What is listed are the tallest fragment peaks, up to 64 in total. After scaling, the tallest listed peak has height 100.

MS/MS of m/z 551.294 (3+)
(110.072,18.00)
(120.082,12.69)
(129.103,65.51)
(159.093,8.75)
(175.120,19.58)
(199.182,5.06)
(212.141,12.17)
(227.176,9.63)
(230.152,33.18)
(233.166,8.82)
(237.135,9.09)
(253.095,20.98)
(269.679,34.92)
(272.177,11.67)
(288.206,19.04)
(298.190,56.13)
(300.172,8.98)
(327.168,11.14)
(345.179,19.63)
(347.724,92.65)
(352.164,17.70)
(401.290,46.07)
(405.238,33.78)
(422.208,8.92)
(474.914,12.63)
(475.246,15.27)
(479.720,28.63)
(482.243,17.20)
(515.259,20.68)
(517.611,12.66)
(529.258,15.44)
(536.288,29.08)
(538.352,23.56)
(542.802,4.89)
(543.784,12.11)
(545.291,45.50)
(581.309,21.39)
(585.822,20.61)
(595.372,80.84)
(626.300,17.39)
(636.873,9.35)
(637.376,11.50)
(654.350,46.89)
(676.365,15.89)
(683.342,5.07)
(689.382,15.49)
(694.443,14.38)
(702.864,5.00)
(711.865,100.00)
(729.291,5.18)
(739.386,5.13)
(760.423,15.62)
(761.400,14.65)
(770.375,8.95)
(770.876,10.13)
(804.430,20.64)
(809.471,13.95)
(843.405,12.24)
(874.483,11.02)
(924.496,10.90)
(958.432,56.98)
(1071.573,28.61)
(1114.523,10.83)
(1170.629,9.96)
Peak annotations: [(175.120, "y1"), (288.206, "y2"), (401.290, "y3"), (538.352, "y4"), (269.679, "y4²⁺"), (595.372, "y5"), (298.190, "y5²⁺"), (694.443, "y6"), (347.724, "y6²⁺"), (809.471, "y7"), (405.238, "y7²⁺"), (924.496, "y8"), (1071.573, "y9"), (536.288, "y9²⁺"), (1170.629, "y10"), (585.822, "y10²⁺"), (654.350, "y11²⁺"), (711.865, "y12²⁺"), (474.914, "y12³⁺"), (517.611, "y13³⁺"), (230.152, "b2"), (345.179, "b3"), (482.243, "b4"), (581.309, "b5"), (843.405, "b7"), (422.208, "b7²⁺"), (958.432, "b8"), (479.720, "b8²⁺"), (529.258, "b9²⁺"), (1114.523, "b10"), (626.300, "b11²⁺"), (739.386, "b13²⁺"), (702.864, "y12-H2O²⁺"), (212.141, "b2-H2O"), (327.168, "b3-H2O"), (545.291, "precursor-H2O³⁺"), (199.182, "internal LI-CO"), (227.176, "internal LI"), (237.135, "internal HV"), (253.095, "internal DH"), (352.164, "internal DHV"), (110.072, "imm(H)"), (120.082, "imm(F)"), (475.246, "y12³⁺+i")]
Sequences that fit:
1) TKDHVFDN[Deamidated]VGHLIR | high
Modifications: deamidation on N8 | Calculated mass: 1650.8478 Da | Share of listed intensity explained: 80% | Bond coverage: 13 of 13 | From protein: SHC-transforming protein 4 (SHC4, Q6S5L8) | Residues: 582-595 | Species: Homo sapiens | Neutral mass: 1650.860 Da | Stretches of unproven order: none

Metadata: The sample was taken from Homo sapiens. Proteins were proteolysed with trypsin. Tandem mass spectra were obtained by HCD.